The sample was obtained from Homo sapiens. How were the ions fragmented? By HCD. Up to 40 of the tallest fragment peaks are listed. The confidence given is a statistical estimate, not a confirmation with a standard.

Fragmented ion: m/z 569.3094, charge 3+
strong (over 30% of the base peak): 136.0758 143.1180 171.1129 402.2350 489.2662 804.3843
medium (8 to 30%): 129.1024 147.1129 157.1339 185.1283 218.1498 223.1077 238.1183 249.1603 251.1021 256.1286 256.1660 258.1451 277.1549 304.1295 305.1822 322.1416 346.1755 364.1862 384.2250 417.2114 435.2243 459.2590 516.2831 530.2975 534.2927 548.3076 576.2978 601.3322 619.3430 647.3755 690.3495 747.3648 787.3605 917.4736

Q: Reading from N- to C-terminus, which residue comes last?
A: Lysine (K).

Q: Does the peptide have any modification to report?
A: No modification to report.

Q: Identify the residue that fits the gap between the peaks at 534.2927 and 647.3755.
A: Subtraction gives 113.0828, which matches the residue mass of leucine or isoleucine (L/I) (113.0841).

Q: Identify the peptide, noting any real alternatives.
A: VASYLLAALGGNSSPSAK
Match probability: 99%

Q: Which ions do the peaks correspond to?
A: y4 (402.2350); y9 (804.3843); a2 (143.1180); imm(Y) (136.0758); b2 (171.1129); y5 (489.2662); y8 (747.3648); y6 (576.2978); y2 (218.1498); y1-H2O (129.1024); SY-CO internal (223.1077); SYL internal (364.1862); ASYL internal (435.2243); LA-CO internal (157.1339); SY internal (251.1021); y1 (147.1129); ASY-H2O internal (304.1295); LA internal (185.1283); y3 (305.1822); SYL-H2O internal (346.1755); y4-H2O (384.2250); b5 (534.2927); y10 (917.4736); y9-NH3 (787.3605); PSA-H2O internal (238.1183); b6 (647.3755); YL-CO internal (249.1603); YL internal (277.1549); LAA internal (256.1660); PSA internal (256.1286); ASY internal (322.1416); b3 (258.1451); b5-H2O (516.2831)

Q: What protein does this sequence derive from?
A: Large ribosomal subunit protein P2 (RPLP2, P05387), residues 4 to 21.

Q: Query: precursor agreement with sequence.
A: A theoretical m/z of 569.3088 puts the error at +1.0 ppm.